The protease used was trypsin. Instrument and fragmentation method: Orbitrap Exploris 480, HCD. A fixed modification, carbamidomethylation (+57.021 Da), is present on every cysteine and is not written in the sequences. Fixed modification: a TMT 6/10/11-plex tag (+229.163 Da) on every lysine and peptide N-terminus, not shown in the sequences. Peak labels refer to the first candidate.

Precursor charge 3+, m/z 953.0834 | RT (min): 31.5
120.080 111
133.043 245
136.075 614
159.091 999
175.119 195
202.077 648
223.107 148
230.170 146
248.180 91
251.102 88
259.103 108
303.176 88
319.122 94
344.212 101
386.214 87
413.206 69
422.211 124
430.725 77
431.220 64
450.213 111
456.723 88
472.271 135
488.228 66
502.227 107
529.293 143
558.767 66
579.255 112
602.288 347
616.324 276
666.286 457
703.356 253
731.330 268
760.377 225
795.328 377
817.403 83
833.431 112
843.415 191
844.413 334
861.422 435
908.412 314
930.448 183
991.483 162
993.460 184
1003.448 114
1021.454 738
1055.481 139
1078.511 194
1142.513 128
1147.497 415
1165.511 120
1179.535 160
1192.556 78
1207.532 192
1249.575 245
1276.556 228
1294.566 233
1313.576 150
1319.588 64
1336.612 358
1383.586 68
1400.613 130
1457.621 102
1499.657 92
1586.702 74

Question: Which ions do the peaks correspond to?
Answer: 175.119 is y1; 303.176 is y2; 450.213 is y3; 579.255 is y4; 666.286 is y5; 795.328 is y6; 908.412 is y7; 1055.481 is y8; 1142.513 is y9; 1313.576 is y11; 1400.613 is y12; 344.212 is b1; 472.271 is b2; 529.293 is b3; 616.324 is b4; 703.356 is b5; 760.377 is b6; 861.422 is b7; 1021.454 is b8; 1207.532 is b9; 1294.566 is b10; 1457.621 is b11; 386.214 is y3-64; 602.288 is y5-64; 731.330 is y6-64; 844.413 is y7-64; 991.483 is y8-64; 1078.511 is y9-64; 1192.556 is y10-64; 1249.575 is y11-64; 1336.612 is y12-64; 1383.586 is y12-17; 1586.702 is y14-64; 843.415 is b7-18; 1003.448 is b8-18; 1276.556 is b10-18; 833.431 is a7; 993.460 is a8; 1179.535 is a9; 223.107 is internal-SY-28; 251.102 is internal-SY; 259.103 is internal-SGN; 120.080 is Imm-F; 133.043 is Imm-C(cam); 136.075 is Imm-Y; 159.091 is Imm-W; 230.170 is whole tag

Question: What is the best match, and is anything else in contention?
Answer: NQGSSGTCWSYSGNSFLESEM(ox)QR
ID confidence: confident